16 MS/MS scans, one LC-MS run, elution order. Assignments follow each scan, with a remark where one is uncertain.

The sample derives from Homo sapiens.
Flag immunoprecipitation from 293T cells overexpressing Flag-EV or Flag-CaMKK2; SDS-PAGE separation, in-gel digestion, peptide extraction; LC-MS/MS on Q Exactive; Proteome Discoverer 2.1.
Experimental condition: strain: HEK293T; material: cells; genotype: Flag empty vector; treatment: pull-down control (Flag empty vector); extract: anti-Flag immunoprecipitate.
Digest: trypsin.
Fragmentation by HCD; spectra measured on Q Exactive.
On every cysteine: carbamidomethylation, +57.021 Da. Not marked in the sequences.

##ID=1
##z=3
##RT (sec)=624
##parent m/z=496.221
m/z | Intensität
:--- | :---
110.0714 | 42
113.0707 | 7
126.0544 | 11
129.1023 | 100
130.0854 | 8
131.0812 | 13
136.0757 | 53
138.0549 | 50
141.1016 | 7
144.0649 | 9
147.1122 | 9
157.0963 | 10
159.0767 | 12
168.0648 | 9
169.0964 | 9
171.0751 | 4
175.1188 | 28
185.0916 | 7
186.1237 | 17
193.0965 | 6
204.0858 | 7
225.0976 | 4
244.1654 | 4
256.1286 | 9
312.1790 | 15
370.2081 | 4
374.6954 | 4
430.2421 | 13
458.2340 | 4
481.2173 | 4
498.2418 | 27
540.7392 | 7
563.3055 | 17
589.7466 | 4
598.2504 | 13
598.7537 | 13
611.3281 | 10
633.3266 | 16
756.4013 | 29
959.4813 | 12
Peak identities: 110.0714 (H immonium), 136.0757 (Y immonium), 175.1188 (y1), 312.1790 (y2), 374.6954 (y6^2), 481.2173 (y4-NH3), 498.2418 (y4), 540.7392 (y9^2), 589.7466 (y10-NH3^2), 598.2504 (y10^2), 598.7537 (y10^2 13C), 611.3281 (y5)
Interpretation: YKDGCDHIGEHR [near certain, 99%]
Explained intensity: 35%

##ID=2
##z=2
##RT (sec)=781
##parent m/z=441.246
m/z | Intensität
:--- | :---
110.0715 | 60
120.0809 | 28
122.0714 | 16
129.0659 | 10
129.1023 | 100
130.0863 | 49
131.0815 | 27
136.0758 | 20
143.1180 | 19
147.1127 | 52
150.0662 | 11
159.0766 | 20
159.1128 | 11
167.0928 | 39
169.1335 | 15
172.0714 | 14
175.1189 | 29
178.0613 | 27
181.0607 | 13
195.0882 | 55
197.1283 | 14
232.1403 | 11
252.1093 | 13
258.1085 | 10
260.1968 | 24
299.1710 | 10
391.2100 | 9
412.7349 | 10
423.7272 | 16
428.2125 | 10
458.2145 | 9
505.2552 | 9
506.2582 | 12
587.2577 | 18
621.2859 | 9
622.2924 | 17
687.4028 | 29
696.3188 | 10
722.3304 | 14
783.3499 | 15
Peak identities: 110.0715 (H immonium), 129.1023 (y1-H2O), 130.0863 (y1-NH3), 147.1127 (y1), 167.0928 (a2), 195.0882 (b2), 252.1093 (b3), 260.1968 (y2), 299.1710 (int GLQ), 412.7349 (y7^2), 428.2125 (int GLQE), 622.2924 (b6), 687.4028 (y6)
Interpretation: GHGLQELK [near certain, 99%]
Explained intensity: 53%

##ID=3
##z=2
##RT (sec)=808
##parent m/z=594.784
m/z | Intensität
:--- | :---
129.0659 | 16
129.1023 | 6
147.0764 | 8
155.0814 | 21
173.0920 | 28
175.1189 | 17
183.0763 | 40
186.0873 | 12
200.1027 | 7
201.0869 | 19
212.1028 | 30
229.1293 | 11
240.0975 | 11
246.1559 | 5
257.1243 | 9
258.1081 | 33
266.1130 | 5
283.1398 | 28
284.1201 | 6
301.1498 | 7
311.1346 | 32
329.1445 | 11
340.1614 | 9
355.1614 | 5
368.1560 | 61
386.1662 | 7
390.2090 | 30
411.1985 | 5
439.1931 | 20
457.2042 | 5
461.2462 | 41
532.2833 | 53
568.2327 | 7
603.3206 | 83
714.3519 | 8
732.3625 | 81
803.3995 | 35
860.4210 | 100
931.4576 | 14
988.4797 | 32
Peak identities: 129.0659 (int AG), 173.0920 (a2), 175.1189 (y1), 183.0763 (b2-H2O), 186.0873 (int GAG), 200.1027 (int AGA), 201.0869 (b2), 240.0975 (b3-H2O), 257.1243 (int AGAG), 258.1081 (b3), 301.1498 (a4), 311.1346 (b4-H2O), 329.1445 (b4), 368.1560 (b5-H2O), 386.1662 (b5), 803.3995 (y7), 860.4210 (y8), 931.4576 (y9), 988.4797 (y10)
Interpretation: EAGAGFPPAESR [likely, 65%]; else EAAGGFPPAESR [long shot, 10%]

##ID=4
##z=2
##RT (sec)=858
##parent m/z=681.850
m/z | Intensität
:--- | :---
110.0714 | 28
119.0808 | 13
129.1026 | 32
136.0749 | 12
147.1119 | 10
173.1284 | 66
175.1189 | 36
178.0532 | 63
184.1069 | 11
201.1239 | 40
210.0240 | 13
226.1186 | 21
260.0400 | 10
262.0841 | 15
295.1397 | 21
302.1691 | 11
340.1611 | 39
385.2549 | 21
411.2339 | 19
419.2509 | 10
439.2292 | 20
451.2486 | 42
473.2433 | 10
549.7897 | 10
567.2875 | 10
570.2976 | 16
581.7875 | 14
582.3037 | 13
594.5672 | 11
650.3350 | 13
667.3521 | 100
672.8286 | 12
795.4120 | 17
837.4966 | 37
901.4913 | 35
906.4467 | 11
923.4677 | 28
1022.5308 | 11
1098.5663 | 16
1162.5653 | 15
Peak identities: 173.1284 (a2), 175.1189 (y1), 201.1239 (b2), 302.1691 (b3), 385.2549 (y3), 419.2509 (y8-CH4SO^2), 451.2486 (y8^2), 549.7897 (y10-CH4SO^2), 581.7875 (y10^2), 837.4966 (y8-CH4SO), 901.4913 (y8), 1098.5663 (y10-CH4SO), 1162.5653 (y10)
Interpretation: TVTCPM[+15.9949]SGKPLR [very likely, 90%]
Explained intensity: 38%

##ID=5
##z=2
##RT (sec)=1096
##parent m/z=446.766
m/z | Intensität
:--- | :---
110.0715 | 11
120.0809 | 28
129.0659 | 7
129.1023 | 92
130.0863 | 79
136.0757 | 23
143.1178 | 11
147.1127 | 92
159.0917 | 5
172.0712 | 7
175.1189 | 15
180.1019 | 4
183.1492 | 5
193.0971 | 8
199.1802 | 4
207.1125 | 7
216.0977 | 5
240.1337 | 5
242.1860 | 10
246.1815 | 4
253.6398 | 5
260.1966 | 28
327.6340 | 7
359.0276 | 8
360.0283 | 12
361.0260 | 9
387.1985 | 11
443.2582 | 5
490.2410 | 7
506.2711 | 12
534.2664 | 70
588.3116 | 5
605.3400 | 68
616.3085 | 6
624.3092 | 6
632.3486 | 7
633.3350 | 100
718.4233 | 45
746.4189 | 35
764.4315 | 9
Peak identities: 120.0809 (F immonium), 129.1023 (y1-H2O), 130.0863 (y1-NH3), 147.1127 (y1), 242.1860 (y2-H2O), 260.1966 (y2), 387.1985 (b3), 506.2711 (a4), 534.2664 (b4), 605.3400 (a5), 616.3085 (b5-NH3), 633.3350 (b5), 718.4233 (a6), 746.4189 (b6)
Interpretation: RETFVLK [very likely, 95%]
Explained intensity: 77%

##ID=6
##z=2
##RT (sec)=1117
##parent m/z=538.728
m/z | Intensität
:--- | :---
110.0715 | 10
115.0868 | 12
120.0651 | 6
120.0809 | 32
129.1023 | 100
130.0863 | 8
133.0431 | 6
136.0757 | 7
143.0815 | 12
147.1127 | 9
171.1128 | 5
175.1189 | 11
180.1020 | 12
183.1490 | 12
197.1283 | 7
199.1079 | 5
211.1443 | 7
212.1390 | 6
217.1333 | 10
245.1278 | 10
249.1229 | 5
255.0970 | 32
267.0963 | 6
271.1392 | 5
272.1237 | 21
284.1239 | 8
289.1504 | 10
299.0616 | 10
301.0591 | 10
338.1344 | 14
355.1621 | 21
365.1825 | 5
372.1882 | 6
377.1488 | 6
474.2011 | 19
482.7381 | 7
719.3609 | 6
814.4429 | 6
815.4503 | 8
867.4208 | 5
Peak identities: 115.0868 (a2), 120.0651 (y1), 133.0431 (C(cam) immonium), 143.0815 (b2), 271.1392 (b4), 377.1488 (y3), 474.2011 (y4)
Interpretation: AAAGACTPPCT [very likely, 90%]
Explained intensity: 13%

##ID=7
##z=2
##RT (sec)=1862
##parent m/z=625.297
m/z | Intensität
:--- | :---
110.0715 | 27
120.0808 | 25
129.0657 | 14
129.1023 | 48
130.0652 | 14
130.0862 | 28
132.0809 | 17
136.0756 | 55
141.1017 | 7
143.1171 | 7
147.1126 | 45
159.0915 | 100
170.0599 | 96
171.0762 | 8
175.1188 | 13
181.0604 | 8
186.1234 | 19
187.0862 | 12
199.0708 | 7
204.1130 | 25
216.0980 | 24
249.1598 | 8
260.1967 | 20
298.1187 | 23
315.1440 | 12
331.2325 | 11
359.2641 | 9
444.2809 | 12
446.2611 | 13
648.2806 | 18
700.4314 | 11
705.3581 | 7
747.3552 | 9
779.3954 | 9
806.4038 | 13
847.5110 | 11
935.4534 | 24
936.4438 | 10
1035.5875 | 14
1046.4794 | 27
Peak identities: 129.1023 (y1-H2O), 130.0862 (y1-NH3), 147.1126 (y1), 159.0915 (W immonium), 260.1967 (y2), 298.1187 (b2-NH3), 315.1440 (b2), 331.2325 (y3), 446.2611 (y4), 705.3581 (y6), 806.4038 (y7), 935.4534 (y8), 1046.4794 (y9-NH3)
Interpretation: WQETCVDAIK [near certain, 99%]
Explained intensity: 43%

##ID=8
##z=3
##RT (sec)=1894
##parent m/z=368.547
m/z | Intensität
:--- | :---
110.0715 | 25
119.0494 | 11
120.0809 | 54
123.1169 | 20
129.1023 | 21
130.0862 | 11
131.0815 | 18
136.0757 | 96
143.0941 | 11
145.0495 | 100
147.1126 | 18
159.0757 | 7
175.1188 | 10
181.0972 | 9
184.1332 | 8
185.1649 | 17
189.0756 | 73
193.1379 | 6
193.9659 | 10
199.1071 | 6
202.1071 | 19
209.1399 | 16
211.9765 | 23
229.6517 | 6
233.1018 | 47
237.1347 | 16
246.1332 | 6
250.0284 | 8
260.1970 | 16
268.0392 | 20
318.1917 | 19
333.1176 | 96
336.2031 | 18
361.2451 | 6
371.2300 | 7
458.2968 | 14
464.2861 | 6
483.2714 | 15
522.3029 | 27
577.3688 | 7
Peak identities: 110.0715 (H immonium), 120.0809 (F immonium), 129.1023 (y1-H2O), 130.0862 (y1-NH3), 136.0757 (Y immonium), 147.1126 (y1), 209.1399 (a2), 229.6517 (y4^2), 237.1347 (b2), 260.1970 (y2), 318.1917 (b3-H2O), 336.2031 (b3), 361.2451 (y3), 458.2968 (y4), 483.2714 (b4)
Interpretation: HVVFYPTLK [near certain, 99%]
Explained intensity: 38%

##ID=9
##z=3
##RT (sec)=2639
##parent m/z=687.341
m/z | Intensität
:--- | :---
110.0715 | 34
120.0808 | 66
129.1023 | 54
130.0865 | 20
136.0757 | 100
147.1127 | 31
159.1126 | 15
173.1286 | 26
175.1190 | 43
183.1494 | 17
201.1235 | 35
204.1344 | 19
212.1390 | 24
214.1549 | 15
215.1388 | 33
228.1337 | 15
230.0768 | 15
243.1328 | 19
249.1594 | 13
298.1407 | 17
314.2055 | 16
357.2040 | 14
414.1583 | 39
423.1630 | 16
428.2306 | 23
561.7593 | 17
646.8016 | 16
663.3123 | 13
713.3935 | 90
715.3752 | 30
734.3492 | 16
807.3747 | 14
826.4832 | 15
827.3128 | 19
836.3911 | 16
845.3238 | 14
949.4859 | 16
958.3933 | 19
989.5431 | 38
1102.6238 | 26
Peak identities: 110.0715 (H immonium), 136.0757 (Y immonium), 173.1286 (int SI-CO), 175.1190 (y1), 201.1235 (int SI), 314.2055 (int SII), 357.2040 (y6^2), 414.1583 (b8-H2O^2), 423.1630 (b8^2), 713.3935 (y6), 826.4832 (y7), 827.3128 (b8-H2O), 845.3238 (b8), 958.3933 (b9), 989.5431 (y8), 1102.6238 (y9)
Interpretation: HTSSGCQSIIYIPQDVVR [very likely, 90%]
Explained intensity: 50%

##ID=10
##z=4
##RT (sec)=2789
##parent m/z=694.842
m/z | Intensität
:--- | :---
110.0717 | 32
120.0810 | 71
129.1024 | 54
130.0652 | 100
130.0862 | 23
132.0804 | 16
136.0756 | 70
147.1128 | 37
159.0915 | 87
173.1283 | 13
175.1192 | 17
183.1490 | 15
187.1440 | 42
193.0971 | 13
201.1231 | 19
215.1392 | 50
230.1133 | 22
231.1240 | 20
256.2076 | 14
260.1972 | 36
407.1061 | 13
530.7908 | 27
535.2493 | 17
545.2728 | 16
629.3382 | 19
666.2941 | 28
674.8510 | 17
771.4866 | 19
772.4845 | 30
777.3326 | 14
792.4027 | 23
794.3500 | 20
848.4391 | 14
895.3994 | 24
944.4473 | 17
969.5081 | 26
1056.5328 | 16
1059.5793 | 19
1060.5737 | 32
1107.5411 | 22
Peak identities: 110.0717 (H immonium), 120.0810 (F immonium), 129.1024 (y1-H2O), 130.0862 (y1-NH3), 136.0756 (Y immonium), 147.1128 (y1), 159.0915 (W immonium), 173.1283 (int TV-CO), 201.1231 (int TV), 230.1133 (int TQ), 260.1972 (y2), 407.1061 (int MCD), 535.2493 (y4), 629.3382 (b5), 666.2941 (y5), 674.8510 (b11^2), 777.3326 (y6-NH3), 792.4027 (b6), 794.3500 (y6), 848.4391 (b14^2), 895.3994 (y7), 944.4473 (y15^2)
Interpretation: KHYTVYPPPHQVFTWTQMCDIK [near certain, 99%]
Explained intensity: 58%

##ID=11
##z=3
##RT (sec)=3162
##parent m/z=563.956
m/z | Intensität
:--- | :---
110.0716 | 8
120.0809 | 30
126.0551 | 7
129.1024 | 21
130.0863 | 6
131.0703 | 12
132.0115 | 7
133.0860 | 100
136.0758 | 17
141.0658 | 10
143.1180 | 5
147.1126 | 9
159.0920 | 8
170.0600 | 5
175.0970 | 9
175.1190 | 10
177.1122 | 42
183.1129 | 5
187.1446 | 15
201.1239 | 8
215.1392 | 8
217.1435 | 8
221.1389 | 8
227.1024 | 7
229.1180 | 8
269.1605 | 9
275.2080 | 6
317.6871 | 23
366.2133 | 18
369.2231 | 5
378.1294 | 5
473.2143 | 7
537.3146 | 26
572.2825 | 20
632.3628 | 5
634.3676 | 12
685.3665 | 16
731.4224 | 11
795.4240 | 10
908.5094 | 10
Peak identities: 120.0809 (F immonium), 175.1190 (y1), 201.1239 (a2), 229.1180 (b2), 269.1605 (y5^2), 317.6871 (y6^2), 366.2133 (y7^2), 369.2231 (y3), 378.1294 (int DFD), 537.3146 (y5), 634.3676 (y6), 731.4224 (y7)
Interpretation: LDFDLEPEPPPAPPR [very likely, 90%]
Explained intensity: 30%

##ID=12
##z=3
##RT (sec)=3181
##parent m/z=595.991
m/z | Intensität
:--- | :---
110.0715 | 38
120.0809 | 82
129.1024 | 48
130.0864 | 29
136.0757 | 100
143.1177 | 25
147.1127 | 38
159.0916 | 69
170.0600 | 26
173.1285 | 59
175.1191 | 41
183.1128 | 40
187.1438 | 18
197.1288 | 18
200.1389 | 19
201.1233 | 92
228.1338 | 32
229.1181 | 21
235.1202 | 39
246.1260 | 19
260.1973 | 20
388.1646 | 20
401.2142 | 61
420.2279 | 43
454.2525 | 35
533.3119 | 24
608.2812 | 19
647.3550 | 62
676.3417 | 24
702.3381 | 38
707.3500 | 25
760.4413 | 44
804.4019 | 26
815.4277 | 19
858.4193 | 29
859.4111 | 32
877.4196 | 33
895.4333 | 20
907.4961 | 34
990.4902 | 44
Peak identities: 110.0715 (H immonium), 129.1024 (y1-H2O), 130.0864 (y1-NH3), 136.0757 (Y immonium), 147.1127 (y1), 201.1233 (a2), 229.1181 (b2), 260.1973 (y2), 388.1646 (int NIC), 420.2279 (y3), 533.3119 (y4), 608.2812 (b5-H2O), 647.3550 (y5), 707.3500 (b6-H2O), 760.4413 (y6), 895.4333 (b8-H2O)
Interpretation: EVYPHVSTIINICLK [near certain, 99%]
Explained intensity: 43%

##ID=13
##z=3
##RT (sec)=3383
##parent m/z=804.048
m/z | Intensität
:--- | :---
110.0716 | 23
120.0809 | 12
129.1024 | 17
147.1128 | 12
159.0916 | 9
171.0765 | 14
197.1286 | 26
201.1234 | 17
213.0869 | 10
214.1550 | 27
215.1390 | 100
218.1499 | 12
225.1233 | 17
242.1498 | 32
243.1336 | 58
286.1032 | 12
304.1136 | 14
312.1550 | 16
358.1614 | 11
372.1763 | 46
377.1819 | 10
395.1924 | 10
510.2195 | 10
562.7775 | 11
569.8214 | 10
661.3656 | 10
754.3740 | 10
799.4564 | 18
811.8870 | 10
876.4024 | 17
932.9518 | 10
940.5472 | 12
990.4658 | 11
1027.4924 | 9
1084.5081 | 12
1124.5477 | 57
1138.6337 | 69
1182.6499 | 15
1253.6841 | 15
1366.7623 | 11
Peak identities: 110.0716 (H immonium), 120.0809 (F immonium), 129.1024 (y1-H2O), 147.1128 (y1), 159.0916 (W immonium), 201.1234 (y2-NH3), 215.1390 (a2), 218.1499 (y2), 225.1233 (b2-H2O), 243.1336 (b2), 286.1032 (int STD-H2O), 304.1136 (int STD), 312.1550 (b3-H2O), 358.1614 (int DIE), 562.7775 (y11^2), 661.3656 (y6), 754.3740 (y14^2), 811.8870 (y15^2), 876.4024 (y16^2), 932.9518 (y17^2), 990.4658 (y18^2), 1027.4924 (y10), 1084.5081 (y20^2), 1124.5477 (y11)
Interpretation: ELSTDIEDFVHPGHGDLSGWAK [near certain, 99%]
Explained intensity: 59%

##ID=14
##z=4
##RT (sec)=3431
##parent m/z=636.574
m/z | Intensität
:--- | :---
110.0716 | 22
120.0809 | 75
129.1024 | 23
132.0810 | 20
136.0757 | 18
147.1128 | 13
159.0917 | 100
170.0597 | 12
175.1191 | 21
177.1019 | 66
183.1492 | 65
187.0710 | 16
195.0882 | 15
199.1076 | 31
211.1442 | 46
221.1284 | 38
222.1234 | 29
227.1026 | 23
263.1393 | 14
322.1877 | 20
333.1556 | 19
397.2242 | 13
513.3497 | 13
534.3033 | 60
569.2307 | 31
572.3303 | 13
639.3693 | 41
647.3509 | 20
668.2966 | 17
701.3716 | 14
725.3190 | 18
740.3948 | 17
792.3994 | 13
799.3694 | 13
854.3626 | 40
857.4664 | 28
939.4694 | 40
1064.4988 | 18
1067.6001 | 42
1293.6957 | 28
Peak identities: 110.0716 (H immonium), 120.0809 (F immonium), 159.0917 (W immonium), 175.1191 (y1), 183.1492 (int PL-CO), 187.0710 (int GE), 195.0882 (b2), 199.1076 (int EP-CO), 211.1442 (int PL), 227.1026 (int EP), 397.2242 (int PLW), 534.3033 (y9^2), 569.2307 (b6), 572.3303 (y4), 647.3509 (y11^2), 668.2966 (b7), 701.3716 (y5), 725.3190 (b8), 740.3948 (y12^2), 854.3626 (b9), 857.4664 (y7), 1064.4988 (b11), 1067.6001 (y9), 1293.6957 (y11)
Interpretation: HGGTTDVGEPLWPEPLGVEHFLR [near certain, 99%]
Explained intensity: 66%

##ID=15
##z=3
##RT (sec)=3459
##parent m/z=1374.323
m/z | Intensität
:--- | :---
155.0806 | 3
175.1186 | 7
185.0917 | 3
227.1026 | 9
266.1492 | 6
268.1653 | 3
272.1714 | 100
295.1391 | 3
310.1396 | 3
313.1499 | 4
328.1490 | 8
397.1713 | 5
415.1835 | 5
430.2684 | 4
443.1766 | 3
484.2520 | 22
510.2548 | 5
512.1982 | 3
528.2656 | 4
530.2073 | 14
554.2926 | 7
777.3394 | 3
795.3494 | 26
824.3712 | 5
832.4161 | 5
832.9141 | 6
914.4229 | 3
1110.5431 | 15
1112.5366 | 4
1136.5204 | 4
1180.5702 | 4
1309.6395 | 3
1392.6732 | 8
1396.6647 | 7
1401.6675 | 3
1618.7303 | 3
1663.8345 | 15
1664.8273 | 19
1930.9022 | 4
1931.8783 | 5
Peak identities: 155.0806 (int PG), 175.1186 (y1), 185.0917 (b2), 227.1026 (int PE), 266.1492 (int PPA), 268.1653 (int LPG), 272.1714 (y2), 295.1391 (int PSQ-H2O), 310.1396 (int DPP), 313.1499 (int PSQ), 328.1490 (int PET), 397.1713 (b4-H2O), 415.1835 (b4), 443.1766 (int PETD), 484.2520 (y4), 512.1982 (b5-H2O), 528.2656 (int PETSL), 530.2073 (b5), 554.2926 (int PGISAQ), 777.3394 (b8-H2O), 795.3494 (b8), 832.4161 (y16^2), 832.9141 (y16^2 13C), 914.4229 (y8), 1110.5431 (y10), 1309.6395 (y12), 1396.6647 (y13), 1401.6675 (y27-NH3^2), 1618.7303 (b16), 1663.8345 (y16), 1664.8273 (y16 13C)
Interpretation: SPETDPPAPPALESDNPSQPETSLPGISAQPVSDLDPDPR [very likely, 90%]
Explained intensity: 88%

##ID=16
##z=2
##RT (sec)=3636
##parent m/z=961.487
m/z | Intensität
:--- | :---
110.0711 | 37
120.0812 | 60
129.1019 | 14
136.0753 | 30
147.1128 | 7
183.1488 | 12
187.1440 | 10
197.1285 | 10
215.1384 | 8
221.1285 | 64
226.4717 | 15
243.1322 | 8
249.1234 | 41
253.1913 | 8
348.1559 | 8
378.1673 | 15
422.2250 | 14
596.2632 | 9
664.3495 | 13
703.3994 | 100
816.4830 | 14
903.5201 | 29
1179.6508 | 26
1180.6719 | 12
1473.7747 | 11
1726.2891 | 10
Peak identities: 120.0812 (F immonium), 129.1019 (y1-H2O), 136.0753 (Y immonium), 147.1128 (y1), 221.1285 (a2), 249.1234 (b2), 348.1559 (int FEA), 378.1673 (b3), 422.2250 (y4), 703.3994 (y7), 816.4830 (y8), 903.5201 (y9), 1179.6508 (y11), 1473.7747 (y13)
Interpretation: TFEAFM[+15.9949]YLSLPLASTSK [near certain, 99%]
Explained intensity: 74%